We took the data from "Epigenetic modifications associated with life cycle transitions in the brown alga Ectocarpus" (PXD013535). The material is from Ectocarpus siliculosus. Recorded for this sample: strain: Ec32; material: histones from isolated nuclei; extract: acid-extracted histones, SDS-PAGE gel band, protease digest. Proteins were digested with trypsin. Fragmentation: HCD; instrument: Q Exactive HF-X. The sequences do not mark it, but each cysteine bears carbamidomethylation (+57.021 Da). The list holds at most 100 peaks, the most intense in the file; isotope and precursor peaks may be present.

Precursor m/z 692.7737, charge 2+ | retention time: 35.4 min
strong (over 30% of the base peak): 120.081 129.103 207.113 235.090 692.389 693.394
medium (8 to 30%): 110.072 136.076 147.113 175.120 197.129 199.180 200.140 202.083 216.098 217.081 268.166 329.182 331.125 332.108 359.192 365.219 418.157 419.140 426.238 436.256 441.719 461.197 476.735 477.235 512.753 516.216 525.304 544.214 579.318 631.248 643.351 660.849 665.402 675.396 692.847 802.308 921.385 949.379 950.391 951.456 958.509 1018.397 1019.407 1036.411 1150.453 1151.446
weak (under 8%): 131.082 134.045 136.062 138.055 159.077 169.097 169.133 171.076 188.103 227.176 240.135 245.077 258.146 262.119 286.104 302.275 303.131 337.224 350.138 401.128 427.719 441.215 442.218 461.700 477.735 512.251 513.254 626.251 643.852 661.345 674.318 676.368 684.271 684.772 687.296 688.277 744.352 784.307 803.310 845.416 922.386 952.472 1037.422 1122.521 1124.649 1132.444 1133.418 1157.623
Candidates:
1. SFDGHSGGGFSNTD (confidence 99%)
Monoisotopic mass: 1383.5327 Da; Share of listed intensity explained: 39%; Bond coverage: 9 of 13; Taxon: Ectocarpus siliculosus; Termini: one end was not made by the enzyme; Order taken from the database: S1-D3, G4-H5
Peak annotations: y1 at 134.05, y2 at 235.09, b3 at 350.14, b5 at 544.21, b6 at 631.25, b7 at 688.28, b9 at 802.31, b10 at 949.38, b11 at 1036.41, b12 at 1150.45, b13²⁺ at 626.25, y2-H2O at 217.08, y3-H2O at 331.13, y3-NH3 at 332.11, y4-H2O at 418.16, y4-NH3 at 419.14, b9-H2O at 784.31, b11-H2O at 1018.40, b12-H2O at 1132.44, b12-NH3 at 1133.42, a2 at 207.11, a5 at 516.22, a10 at 921.39, p-NH3²⁺ at 684.27, NT-CO internal at 188.10, SN internal at 202.08, NT internal at 216.10, GGF internal at 262.12, SNT internal at 303.13, immonium H at 110.07, immonium F at 120.08, p-NH3²⁺ iso1 at 684.77, b9 iso1 at 803.31, a10 iso1 at 922.39, b11-H2O iso1 at 1019.41, b11 iso1 at 1037.42